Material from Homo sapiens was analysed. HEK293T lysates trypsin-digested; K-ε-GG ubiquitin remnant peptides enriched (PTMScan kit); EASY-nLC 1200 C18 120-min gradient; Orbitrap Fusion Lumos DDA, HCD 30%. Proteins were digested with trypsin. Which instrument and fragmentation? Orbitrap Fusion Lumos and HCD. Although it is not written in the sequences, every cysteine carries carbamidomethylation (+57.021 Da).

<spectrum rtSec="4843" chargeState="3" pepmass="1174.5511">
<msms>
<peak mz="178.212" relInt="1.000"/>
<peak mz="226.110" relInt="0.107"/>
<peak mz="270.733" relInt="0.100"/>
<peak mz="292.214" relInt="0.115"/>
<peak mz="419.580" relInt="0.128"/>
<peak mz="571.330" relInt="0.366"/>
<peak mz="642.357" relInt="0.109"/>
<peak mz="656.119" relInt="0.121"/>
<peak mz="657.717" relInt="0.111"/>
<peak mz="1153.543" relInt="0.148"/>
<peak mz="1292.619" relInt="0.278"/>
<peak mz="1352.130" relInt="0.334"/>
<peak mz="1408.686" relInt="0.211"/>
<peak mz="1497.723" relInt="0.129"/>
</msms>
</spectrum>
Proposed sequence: NSSAQAFLGPENPEEPYLDGINYNCVAPGK[GG]R
Confidence: 60%
Lower-ranked matches: other, probability 40%
Fragment assignments: 571.330 y4 | 642.357 y5 | 1153.543 y19++ | 1292.619 y10 | 1352.130 y23++ | 1408.686 y24++